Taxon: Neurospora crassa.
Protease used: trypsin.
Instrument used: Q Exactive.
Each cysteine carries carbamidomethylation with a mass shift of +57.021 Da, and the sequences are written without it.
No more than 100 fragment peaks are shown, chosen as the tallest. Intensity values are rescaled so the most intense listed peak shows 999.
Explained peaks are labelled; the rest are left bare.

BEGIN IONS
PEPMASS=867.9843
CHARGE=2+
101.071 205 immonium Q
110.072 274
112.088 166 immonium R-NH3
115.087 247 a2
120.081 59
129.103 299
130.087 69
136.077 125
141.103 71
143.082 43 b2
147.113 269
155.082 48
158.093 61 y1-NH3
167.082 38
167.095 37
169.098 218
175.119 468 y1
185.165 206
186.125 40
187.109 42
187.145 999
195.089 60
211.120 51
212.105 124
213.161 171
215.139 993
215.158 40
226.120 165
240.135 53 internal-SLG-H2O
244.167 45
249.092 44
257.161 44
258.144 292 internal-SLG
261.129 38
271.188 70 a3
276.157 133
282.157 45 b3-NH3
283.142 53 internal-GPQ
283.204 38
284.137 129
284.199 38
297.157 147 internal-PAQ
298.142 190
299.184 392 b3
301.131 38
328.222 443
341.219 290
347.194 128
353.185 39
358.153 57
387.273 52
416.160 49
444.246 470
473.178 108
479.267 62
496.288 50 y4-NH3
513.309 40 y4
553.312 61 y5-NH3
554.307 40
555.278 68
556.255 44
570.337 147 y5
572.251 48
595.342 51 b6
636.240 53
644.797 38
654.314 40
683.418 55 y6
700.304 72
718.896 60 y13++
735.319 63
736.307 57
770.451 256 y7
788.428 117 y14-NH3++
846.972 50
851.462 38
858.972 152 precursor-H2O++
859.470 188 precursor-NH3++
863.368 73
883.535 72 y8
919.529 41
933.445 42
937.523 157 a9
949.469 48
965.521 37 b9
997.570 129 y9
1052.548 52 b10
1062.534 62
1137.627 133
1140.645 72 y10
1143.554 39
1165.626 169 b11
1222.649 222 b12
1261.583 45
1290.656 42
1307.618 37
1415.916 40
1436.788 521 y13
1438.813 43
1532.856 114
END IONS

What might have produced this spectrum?
AARPAQE(me)NISLGPQIR (strong, 90%)

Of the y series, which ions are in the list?
y1, y4, y5, y6, y7, y8, y9, y10 and y13.

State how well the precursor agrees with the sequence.
Compared with the calculated m/z (867.9841), the error amounts to +0.2 ppm.

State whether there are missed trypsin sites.
No site was missed.

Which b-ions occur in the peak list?
b2, b3, b6, b9, b10, b11 and b12.